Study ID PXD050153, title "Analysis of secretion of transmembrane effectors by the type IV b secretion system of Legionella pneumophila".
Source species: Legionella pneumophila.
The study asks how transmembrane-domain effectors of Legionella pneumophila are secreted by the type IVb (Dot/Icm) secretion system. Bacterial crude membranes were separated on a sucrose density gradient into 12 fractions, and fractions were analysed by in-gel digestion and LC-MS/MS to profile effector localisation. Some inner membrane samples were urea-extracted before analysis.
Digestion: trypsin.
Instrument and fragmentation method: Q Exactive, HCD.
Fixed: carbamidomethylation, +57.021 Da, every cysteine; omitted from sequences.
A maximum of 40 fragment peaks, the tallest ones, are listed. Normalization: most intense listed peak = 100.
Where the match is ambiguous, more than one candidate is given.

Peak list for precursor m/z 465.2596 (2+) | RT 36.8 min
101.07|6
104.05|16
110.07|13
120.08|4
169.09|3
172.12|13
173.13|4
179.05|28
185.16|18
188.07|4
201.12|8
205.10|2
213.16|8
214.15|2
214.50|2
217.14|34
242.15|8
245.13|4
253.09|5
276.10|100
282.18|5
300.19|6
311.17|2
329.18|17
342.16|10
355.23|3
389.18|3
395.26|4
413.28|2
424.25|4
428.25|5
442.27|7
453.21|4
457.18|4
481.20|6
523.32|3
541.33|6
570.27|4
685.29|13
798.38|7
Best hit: IVSLQIPC (confidence 99%)
Modifications: only the fixed ones | Molecular formula: C41H72N10O12S | Precursor mass error: -0.6 ppm | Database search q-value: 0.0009 | Cleavage: one end was not made by the enzyme | Order not fixed by the main ion series: I1-V2
Marked peaks: imm(Q) 101.07, SL-CO internal 173.13, y1 179.05, a2 185.16, SL internal 201.12, b2 213.16, LQ-CO internal 214.15, LQ internal 242.15, y2 276.10, b3-H2O 282.18, b3 300.19, SLQ-H2O internal 311.17, SLQ internal 329.18, LQI internal 355.23, y3 389.18, b4-H2O 395.26, b4 413.28, VSLQ internal 428.25, SLQI internal 442.27, b5-H2O 523.32, b5 541.33